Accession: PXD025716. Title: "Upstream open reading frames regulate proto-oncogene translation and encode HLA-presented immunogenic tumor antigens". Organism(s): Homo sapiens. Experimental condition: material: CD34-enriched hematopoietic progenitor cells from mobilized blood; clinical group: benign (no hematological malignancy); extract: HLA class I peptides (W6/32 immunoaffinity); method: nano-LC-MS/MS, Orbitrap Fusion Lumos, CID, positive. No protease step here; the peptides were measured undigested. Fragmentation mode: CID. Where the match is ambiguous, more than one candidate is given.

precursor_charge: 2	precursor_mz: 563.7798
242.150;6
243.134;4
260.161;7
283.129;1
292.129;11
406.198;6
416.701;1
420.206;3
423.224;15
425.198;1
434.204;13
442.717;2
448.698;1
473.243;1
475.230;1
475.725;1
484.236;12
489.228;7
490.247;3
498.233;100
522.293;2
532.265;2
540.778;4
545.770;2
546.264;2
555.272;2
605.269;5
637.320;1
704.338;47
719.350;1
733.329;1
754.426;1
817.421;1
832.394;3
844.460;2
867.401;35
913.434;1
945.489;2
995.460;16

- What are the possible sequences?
  GRFEDVYQL (very high)

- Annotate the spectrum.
  * 242.150 = y2-H2O
* 243.134 = y2-NH3
* 260.161 = y2
* 292.129 = internal-YQ
* 406.198 = y3-NH3
* 423.224 = y3
* 425.198 = b7-H2O^2+
* 434.204 = b7^2+
* 489.228 = b8-H2O^2+
* 498.233 = b8^2+
* 522.293 = y4
* 555.272 = precursor-NH3^2+
* 605.269 = b5
* 637.320 = y5
* 704.338 = b6
* 867.401 = b7
* 913.434 = y7
* 995.460 = b8

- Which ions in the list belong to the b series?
  b5, b6, b7 and b8.

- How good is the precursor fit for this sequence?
  Referenced to the computed m/z of 563.7800, the error is -0.4 ppm.